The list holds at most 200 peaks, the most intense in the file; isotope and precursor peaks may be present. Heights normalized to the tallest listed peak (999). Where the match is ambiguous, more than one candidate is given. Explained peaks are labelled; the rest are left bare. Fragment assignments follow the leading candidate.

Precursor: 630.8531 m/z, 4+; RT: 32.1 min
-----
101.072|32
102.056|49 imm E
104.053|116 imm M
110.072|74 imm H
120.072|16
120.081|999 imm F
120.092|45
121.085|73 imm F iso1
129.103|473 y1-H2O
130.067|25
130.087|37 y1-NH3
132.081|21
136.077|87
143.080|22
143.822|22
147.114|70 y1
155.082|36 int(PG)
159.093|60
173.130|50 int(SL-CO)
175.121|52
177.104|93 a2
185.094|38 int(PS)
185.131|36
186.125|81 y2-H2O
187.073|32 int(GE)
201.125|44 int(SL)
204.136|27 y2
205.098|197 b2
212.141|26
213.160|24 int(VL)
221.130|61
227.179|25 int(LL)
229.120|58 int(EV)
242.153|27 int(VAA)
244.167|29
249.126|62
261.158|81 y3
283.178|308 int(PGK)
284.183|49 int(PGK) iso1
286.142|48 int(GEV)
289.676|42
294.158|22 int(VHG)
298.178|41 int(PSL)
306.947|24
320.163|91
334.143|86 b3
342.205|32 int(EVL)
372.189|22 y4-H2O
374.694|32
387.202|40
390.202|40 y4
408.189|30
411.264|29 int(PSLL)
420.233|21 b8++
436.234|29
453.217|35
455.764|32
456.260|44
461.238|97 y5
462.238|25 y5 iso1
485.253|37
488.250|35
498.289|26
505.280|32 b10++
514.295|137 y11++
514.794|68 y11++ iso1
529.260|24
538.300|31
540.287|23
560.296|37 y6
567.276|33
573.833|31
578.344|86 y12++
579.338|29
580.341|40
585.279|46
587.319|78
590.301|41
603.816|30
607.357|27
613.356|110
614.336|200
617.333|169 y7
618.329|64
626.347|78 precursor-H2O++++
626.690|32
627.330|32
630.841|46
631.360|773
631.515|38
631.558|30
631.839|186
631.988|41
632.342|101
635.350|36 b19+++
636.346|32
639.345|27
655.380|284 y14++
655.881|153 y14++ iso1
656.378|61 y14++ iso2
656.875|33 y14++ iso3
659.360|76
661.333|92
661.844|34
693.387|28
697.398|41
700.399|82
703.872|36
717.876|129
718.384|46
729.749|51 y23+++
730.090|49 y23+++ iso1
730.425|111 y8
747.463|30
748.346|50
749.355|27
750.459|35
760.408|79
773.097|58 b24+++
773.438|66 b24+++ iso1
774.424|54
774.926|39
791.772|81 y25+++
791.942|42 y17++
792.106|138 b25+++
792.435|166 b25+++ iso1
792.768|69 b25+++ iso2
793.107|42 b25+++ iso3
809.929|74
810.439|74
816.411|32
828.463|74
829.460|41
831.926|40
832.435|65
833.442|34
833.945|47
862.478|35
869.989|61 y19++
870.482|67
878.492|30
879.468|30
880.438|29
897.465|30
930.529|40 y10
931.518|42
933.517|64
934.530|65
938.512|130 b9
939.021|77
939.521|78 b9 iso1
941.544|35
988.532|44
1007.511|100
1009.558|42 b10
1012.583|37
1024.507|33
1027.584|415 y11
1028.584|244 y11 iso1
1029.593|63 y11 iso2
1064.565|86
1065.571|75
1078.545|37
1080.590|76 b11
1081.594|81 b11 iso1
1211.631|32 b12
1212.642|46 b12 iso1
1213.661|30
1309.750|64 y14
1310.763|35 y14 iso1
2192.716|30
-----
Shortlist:
#1 FGEVLVHGVAAMPGKPSLLGVAEGGK: 0.99
Modifications: none | Residues the ladder does not order: V4-H7, P13-G14, S17-L18
Another precursor seems to contribute: TFALQIVTPDR, 2+, precursor 630.86. Ions: y1 (175.121) | b2 (249.126) | b3 (320.163) | y3 (387.202) | y4 (488.250) | y5 (587.319) | y6 (700.399) | y7 (828.463) | y8 (941.544) | y9 (1012.583)

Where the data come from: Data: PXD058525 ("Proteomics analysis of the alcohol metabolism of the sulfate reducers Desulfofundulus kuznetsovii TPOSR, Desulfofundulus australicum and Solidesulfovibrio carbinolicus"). Sample conditions: material: cells; genotype: wild type; treatment: electron donor: methanol; dose: 20 mM; medium: sulfate basal medium with cobalt and vitamin B12; time: mid-exponential phase. The digest was prepared with trypsin. Spectra from Orbitrap Exploris 480, fragmentation method HCD.